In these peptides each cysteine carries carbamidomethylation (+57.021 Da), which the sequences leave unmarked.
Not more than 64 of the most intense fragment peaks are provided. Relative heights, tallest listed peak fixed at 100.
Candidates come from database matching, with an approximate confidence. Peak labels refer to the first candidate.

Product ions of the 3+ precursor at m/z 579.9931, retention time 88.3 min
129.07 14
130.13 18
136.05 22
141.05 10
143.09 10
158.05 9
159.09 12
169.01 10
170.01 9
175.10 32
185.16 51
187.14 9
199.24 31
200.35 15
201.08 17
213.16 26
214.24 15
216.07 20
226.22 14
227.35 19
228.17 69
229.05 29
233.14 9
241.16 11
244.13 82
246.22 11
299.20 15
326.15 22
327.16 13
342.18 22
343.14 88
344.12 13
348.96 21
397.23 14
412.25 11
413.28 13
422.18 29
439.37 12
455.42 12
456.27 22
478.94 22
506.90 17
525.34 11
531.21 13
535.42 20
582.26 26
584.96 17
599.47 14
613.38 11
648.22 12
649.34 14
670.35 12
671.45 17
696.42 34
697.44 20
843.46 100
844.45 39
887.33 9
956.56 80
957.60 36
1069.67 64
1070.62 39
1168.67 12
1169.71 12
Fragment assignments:
175.10 y1
696.42 y6
348.96 y6^2
843.46 y7
956.56 y8
478.94 y8^2
1069.67 y9
535.42 y9^2
1168.67 y10
584.96 y10^2
649.34 y11^2
228.17 b3
439.37 b9-H2O^2
299.20 a4
697.44 y6 iso1
844.45 y7 iso1
957.60 y8 iso1
1070.62 y9 iso1
Likeliest peptide: GGLVNEVLIFDGHLVR
Probability: 99%
Mods: none; Molecular formula: C79H128N22O22; Calculated monoisotopic mass: 1736.9574 Da; Matched intensity: 42%; Cleavages seen: 8 of 15; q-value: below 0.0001; Precursor neutral mass: 1736.957 Da; Order not fixed by the main ion series: G1-L3, V4-N5, D11-V15

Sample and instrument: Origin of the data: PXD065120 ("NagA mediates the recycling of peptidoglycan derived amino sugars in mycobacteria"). Taxonomy: Mycolicibacterium smegmatis. Whole-cell proteomics of Mycobacterium smegmatis wild type and a nagA deletion mutant grown in 7H9 medium to mid-exponential phase. The study asks how loss of the GlcNAc-6-P deacetylase NagA changes cell wall related protein abundance. Experimental condition: material: whole cells; medium: Middlebrook 7H9; time: mid-exponential phase (OD600 0.8); genotype: nagA deletion mutant. Digestion of the proteins employed trypsin. Mass spectrometer: Orbitrap Fusion. Fragment masses are of low resolution, good to about 0.5 m/z.